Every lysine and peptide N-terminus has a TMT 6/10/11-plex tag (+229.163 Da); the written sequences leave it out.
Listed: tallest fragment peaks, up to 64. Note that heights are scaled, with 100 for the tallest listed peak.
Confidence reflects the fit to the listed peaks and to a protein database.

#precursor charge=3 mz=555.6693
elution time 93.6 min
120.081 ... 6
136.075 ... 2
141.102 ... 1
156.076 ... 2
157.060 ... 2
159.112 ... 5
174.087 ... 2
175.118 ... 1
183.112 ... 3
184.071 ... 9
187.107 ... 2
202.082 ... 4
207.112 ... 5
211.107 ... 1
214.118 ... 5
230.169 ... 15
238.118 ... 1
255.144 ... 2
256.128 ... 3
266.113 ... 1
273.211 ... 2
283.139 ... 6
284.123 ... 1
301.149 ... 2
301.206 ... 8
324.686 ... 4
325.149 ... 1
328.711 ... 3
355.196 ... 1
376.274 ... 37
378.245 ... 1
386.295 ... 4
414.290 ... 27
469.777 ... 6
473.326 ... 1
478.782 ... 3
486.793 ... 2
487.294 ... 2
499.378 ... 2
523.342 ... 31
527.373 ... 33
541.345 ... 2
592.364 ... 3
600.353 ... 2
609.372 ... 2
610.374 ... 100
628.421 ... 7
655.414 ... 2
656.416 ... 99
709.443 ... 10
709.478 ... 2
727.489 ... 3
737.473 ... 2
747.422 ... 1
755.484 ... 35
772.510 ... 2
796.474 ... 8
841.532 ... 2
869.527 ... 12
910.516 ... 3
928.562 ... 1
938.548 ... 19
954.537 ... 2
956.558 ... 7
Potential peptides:
- AIIEVNSVSFK (firm)
Molecular formula: C71[13C]8H131N15[15N]2O21; Calculated mass: 1663.9915 Da; Mass error: -3.2 ppm; Intensity explained: 88%; Bonds covered: 10 of 10
Annotation:
120.08 → imm. F
159.11 → internal-SV-CO
174.09 → internal-NS-CO
184.07 → internal-NS-H2O
187.11 → internal-SV
202.08 → internal-NS
214.12 → internal-VN
230.17 → cleaved tag
273.21 → a(1)
283.14 → internal-VNS-H2O
301.15 → internal-VNS
301.21 → b(1)
376.27 → y(1)
386.30 → a(2)
414.29 → b(2)
499.38 → a(3)
523.34 → y(2)
527.37 → b(3)
592.36 → y(3)-H2O
610.37 → y(3)
628.42 → a(4)
656.42 → b(4)
709.44 → y(4)
727.49 → a(5)
737.47 → b(5)-H2O
755.48 → b(5)
796.47 → y(5)
841.53 → a(6)
869.53 → b(6)
910.52 → y(6)
928.56 → a(7)
938.55 → b(7)-H2O
956.56 → b(7)

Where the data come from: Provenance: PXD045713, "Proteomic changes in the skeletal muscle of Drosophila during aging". This one is from Drosophila melanogaster. Conditions of this sample: run type: fraction series; strain: w1118; material: thorax (skeletal muscle), male; mixed conditions: age 1 week and 8 weeks; fraction: 4. Proteolysis: trypsin. Precursors were fragmented using HCD; instrument: Orbitrap Fusion.